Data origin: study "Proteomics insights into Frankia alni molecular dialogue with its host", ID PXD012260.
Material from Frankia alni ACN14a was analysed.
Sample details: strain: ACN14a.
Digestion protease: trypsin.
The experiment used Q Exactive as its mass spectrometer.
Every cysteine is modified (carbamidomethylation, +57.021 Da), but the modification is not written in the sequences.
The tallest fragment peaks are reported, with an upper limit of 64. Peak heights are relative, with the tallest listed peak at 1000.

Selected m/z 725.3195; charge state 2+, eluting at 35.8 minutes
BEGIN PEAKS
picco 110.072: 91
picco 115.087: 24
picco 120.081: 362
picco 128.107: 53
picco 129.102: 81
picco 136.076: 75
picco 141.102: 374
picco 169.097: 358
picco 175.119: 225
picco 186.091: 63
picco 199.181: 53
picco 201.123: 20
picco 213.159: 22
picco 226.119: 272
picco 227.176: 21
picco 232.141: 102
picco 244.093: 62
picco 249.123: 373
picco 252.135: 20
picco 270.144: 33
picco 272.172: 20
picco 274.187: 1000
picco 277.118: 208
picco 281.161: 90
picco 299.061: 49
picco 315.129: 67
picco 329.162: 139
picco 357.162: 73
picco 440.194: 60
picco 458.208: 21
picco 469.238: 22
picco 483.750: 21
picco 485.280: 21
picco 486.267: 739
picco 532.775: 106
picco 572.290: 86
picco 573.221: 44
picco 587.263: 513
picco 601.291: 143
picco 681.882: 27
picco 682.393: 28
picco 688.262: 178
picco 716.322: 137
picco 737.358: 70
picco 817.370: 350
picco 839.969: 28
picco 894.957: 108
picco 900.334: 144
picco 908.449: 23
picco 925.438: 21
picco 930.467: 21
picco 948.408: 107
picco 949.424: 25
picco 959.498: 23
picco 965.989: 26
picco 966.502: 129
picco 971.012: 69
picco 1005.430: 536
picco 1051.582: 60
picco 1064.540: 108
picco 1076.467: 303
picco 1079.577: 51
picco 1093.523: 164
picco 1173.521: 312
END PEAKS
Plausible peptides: {"FEPAGMTDDPDVR": "near certain, 99%"}
Theoretical neutral mass: 1448.6242 Da | Error: +0.2 ppm | Matched intensity: 70% | Cleavages seen: 10 of 12 | Protein: Vitamin B12-dependent ribonucleotide reductase (nrdJ, Q0RDY5) | Protein's organism: Frankia alni | Order taken from the database: F1-E2, P10-D11
What each peak is:
BEGIN PEAKS
picco 110.072: 91 "?"
picco 115.087: 24 "?"
picco 120.081: 362 "imm(F)"
picco 128.107: 53 "?"
picco 129.102: 81 "?"
picco 136.076: 75 "?"
picco 141.102: 374 "internal-PA-28"
picco 169.097: 358 "internal-PA"
picco 175.119: 225 "y1"
picco 186.091: 63 "?"
picco 199.181: 53 "?"
picco 201.123: 20 "?"
picco 213.159: 22 "?"
picco 226.119: 272 "internal-PAG"
picco 227.176: 21 "?"
picco 232.141: 102 "?"
picco 244.093: 62 "?"
picco 249.123: 373 "a2"
picco 252.135: 20 "?"
picco 270.144: 33 "?"
picco 272.172: 20 "?"
picco 274.187: 1000 "y2"
picco 277.118: 208 "b2"
picco 281.161: 90 "?"
picco 299.061: 49 "?"
picco 315.129: 67 "?"
picco 329.162: 139 "?"
picco 357.162: 73 "internal-PAGM"
picco 440.194: 60 "?"
picco 458.208: 21 "internal-PAGMT"
picco 469.238: 22 "y4-17"
picco 483.750: 21 "?"
picco 485.280: 21 "?"
picco 486.267: 739 "y4"
picco 532.775: 106 "?"
picco 572.290: 86 "?"
picco 573.221: 44 "?"
picco 587.263: 513 "y11^2"
picco 601.291: 143 "y5"
picco 681.882: 27 "?"
picco 682.393: 28 "?"
picco 688.262: 178 "?"
picco 716.322: 137 "y6"
picco 737.358: 70 "?"
picco 817.370: 350 "y7"
picco 839.969: 28 "?"
picco 894.957: 108 "?"
picco 900.334: 144 "?"
picco 908.449: 23 "?"
picco 925.438: 21 "?"
picco 930.467: 21 "?"
picco 948.408: 107 "y8"
picco 949.424: 25 "?"
picco 959.498: 23 "?"
picco 965.989: 26 "?"
picco 966.502: 129 "?"
picco 971.012: 69 "?"
picco 1005.430: 536 "y9"
picco 1051.582: 60 "?"
picco 1064.540: 108 "?"
picco 1076.467: 303 "y10"
picco 1079.577: 51 "?"
picco 1093.523: 164 "?"
picco 1173.521: 312 "y11"
END PEAKS